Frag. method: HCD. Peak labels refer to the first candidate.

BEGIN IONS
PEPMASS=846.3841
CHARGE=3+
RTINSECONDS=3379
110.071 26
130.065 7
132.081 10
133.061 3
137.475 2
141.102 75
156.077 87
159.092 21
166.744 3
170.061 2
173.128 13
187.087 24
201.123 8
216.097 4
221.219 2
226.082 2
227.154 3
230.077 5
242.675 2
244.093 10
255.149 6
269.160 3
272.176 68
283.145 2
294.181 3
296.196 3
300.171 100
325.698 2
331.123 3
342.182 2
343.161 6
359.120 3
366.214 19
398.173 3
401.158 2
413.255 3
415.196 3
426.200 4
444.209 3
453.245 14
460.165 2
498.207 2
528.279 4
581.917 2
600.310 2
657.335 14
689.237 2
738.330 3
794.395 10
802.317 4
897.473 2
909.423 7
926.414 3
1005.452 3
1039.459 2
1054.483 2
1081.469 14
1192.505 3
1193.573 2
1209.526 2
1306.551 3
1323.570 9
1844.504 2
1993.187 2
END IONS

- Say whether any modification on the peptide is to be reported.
  No, nothing to report.

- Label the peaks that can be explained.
  y1 +H at 156.08, y2 +L at 269.16, y3 +P at 366.21, y4 +S at 453.25, y5 +F at 600.31, y6 +G at 657.34, y7 +H at 794.40, y8 +D at 909.42, y10 +GD at 1081.47, y11 +Q at 1209.53, y12 +N at 1323.57, b2 +LW at 300.17, b3 +L at 413.26, b4 +D at 528.28, y11-NH3 at 1192.51, y12-NH3 at 1306.55, a2 at 272.18, NT internal at 216.10, EN-H2O internal at 226.08, DN internal at 230.08, EN internal at 244.09, DNT internal at 331.12, LDN internal at 343.16, END internal at 359.12, WLD internal at 415.20, LDNT internal at 444.21, DNTE internal at 460.17, imm H at 110.07, imm W at 159.09

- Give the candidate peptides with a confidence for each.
  #1 LWLDNTENDLNQGDDHGFSPLH | 0.98

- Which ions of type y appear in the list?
  y1, y2, y3, y4, y5, y6, y7, y8, y10, y11 and y12.

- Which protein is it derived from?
  Scaffold protein ILK (ILK, Q13418), residues 18 to 39.

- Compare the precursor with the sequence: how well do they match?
  That is an error of +2.0 ppm, since the calculated m/z is 846.3824.

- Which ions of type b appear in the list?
  b2, b3 and b4.